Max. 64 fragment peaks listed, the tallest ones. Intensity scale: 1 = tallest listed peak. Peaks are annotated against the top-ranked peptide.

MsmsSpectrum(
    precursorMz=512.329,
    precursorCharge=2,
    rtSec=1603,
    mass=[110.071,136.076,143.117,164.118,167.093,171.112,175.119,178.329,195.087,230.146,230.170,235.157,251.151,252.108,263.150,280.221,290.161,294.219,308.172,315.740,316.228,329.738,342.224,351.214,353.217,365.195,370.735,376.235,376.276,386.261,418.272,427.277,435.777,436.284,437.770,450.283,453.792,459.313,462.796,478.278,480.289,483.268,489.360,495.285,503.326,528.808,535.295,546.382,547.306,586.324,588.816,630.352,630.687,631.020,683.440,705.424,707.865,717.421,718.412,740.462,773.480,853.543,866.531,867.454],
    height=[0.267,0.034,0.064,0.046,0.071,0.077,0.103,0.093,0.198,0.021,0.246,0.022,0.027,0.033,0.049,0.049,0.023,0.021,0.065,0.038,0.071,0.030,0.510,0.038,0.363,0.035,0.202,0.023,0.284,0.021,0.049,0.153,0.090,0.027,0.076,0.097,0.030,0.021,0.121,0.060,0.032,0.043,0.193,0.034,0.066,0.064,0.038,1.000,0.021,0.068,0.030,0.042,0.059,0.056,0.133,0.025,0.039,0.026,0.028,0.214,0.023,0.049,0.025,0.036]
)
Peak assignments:
110.071  immonium H
143.117  a2
167.093  internal GH-CO
171.112  b2
195.087  internal GH
230.170  cleaved tag
252.108  internal GHG
308.172  internal LGH
342.224  y4²⁺
365.195  internal LGHG
370.735  y5²⁺
376.276  y1
427.277  y6²⁺
450.283  a5
462.796  y7²⁺
478.278  b5
489.360  y2
503.326  precursor-H2O²⁺
535.295  b6
546.382  y3
683.440  y4
740.462  y5
853.543  y6
Best match: VALGHGLK(+229.16)
Conf.: secure
Not ruled out: none in contention
Bonds covered: 7 of 7
Species: Homo sapiens
Observed mass: 1022.643 Da

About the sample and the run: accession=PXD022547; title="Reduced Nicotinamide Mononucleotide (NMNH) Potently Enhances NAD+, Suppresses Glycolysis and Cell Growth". This sample is of Homo sapiens origin. Sample conditions: material: cultured cells. Enzymatic digestion was performed using trypsin. The instrument was Orbitrap Fusion Lumos, and the fragmentation method was HCD.